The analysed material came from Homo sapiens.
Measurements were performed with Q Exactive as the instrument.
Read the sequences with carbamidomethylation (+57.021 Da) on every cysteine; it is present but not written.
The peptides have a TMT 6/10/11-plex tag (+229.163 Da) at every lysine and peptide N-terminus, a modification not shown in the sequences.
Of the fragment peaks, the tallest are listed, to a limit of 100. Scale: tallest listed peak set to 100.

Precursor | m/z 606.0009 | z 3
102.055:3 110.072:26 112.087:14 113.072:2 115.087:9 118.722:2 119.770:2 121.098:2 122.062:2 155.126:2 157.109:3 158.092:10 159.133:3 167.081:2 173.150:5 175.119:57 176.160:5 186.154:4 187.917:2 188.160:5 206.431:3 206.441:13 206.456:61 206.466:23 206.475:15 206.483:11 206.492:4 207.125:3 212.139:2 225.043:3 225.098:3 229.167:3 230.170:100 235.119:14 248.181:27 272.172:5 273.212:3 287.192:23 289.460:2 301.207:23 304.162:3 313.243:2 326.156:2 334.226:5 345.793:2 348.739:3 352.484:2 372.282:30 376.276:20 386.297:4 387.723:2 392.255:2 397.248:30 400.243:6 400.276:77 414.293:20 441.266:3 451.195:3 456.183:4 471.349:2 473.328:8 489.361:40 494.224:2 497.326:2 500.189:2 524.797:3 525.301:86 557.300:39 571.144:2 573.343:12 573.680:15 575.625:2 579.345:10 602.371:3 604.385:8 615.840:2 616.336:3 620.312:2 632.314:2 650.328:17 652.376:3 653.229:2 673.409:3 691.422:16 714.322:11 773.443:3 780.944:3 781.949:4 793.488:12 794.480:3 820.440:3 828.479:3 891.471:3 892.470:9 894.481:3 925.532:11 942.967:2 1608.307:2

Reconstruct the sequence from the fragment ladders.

Neutral mass 1814.981 Da (precursor m/z 606.0009, 3+).

y series, C-terminal end first, starting from the mass of water plus a proton (19.018):
y1 376.276: +357.258 = K(+229.16)
y2 489.361: +113.085 = L/I
y3 604.385: +115.024 = D
y4 691.422: +87.037 = S
y5 828.479: +137.057 = H
y6 925.532: +97.053 = P
Gap from the last y ion to MH+: 890.46 = a gap of unknown composition

b ions in order from the N-terminus, measured from a proton (1.007):
b1 301.207: +300.200 = A with the terminal +229.16
b2 414.293: +113.086 = L/I
b 891.471: +477.178 = a gap of unknown composition

Partial sequence: AL[477.178]PHSDLK. L = Leu or Ile.

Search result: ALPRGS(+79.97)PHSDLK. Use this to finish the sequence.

477.178: PRGS(+79.97), 477.174 by calculation
The peptide's calculated mass is 1814.981 Da.

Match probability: 0.99
Annotation:
110.072 immonium H
112.087 immonium R-NH3
230.170 whole tag
273.212 a1
301.207 b1
334.226 b4 2+
376.276 y1
386.297 a2
397.248 b6-H3PO4 2+
414.293 b2
471.349 y2-H2O
489.361 y2
573.343 parent-H3PO4 3+
573.680 parent-H3PO4 3+ 13C
604.385 y3
673.409 y4-H2O
691.422 y4
793.488 b6-H3PO4
794.480 b6-H3PO4 13C
828.479 y5
891.471 b6
925.532 y6